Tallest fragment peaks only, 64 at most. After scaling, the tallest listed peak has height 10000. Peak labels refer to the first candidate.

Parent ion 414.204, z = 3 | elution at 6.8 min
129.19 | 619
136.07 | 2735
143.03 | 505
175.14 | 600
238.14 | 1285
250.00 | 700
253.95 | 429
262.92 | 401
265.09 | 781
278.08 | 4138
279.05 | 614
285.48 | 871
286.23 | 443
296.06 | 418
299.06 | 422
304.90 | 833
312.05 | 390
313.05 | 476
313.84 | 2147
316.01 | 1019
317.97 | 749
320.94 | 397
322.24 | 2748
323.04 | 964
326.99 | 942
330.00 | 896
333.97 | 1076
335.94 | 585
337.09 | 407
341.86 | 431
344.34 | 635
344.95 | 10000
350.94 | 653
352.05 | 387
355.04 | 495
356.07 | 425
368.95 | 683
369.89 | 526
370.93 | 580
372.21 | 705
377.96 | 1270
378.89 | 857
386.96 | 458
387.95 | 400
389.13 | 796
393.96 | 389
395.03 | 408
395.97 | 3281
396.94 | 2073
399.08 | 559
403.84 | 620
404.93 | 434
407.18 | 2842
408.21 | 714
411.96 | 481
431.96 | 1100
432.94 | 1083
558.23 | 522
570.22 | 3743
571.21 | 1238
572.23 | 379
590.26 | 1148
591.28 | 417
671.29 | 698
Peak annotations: 278.08 = y2+, 570.22 = y4+, 407.18 = y3+, 136.07 = imm Y, 571.21 = y4+ 13C, 408.21 = y3+ 13C, 372.21 = b3+, 671.29 = b6+, 175.14 = y1+, 558.23 = b5+
Peptide: KKDEGLYECR (prob. 99%)
Elemental formula: C52H85N15O18S
Calculated mass: 1239.5918 Da
Organism: Homo sapiens
Precursor neutral mass: 1239.590 Da
Order not shown by the fragments: K1-D3, E4-G5

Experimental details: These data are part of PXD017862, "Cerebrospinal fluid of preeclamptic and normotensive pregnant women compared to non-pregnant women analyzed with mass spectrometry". Species sampled: Homo sapiens. The study asks whether pregnancy-related proteins in cerebrospinal fluid are associated with preeclampsia. CSF collected at spinal anesthesia from preeclamptic women, normotensive pregnant women and non-pregnant women was compared by label-free proteomics. Recorded for this sample: material: cerebrospinal fluid. The proteins underwent trypsin digestion. Note that the data were acquired on Orbitrap Fusion Lumos with HCD fragmentation. The fragment scans are low resolution (about ±0.5 m/z).